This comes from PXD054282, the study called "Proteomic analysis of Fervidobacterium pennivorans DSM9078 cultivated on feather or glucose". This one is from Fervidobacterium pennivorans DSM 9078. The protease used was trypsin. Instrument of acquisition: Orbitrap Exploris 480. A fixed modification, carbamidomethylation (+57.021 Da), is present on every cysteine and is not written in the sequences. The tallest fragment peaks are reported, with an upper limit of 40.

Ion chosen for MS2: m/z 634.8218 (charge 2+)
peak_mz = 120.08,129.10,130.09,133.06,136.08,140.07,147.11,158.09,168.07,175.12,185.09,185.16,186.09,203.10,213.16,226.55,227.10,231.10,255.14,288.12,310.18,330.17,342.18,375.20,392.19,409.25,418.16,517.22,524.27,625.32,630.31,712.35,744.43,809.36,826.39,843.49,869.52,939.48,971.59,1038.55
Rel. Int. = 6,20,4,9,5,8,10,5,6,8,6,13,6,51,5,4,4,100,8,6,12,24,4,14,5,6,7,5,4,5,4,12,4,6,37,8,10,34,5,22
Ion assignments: b2 at 231.10, a2 at 203.10, y7 at 826.39, y8 at 939.48, b3 at 330.17, y9 at 1038.55, y1-18 at 129.10, internal VI-28 at 185.16, y6 at 712.35, y2 at 310.18, y1 at 147.11, internal NSTD at 418.16, y3 at 409.25, y7-17 at 809.36, Imm-Y at 136.08, internal VI at 213.16, y5 at 625.32, y4 at 524.27, y1-17 at 130.09
Match: TEVINSTDVYK (confidence 0.99)
Modified residues: none
Calculated monoisotopic mass: 1267.6296 Da
Precursor error: -0.4 ppm
Explained intensity: 74%
Neutral mass: 1267.629 Da
Order not shown by the fragments: T1-E2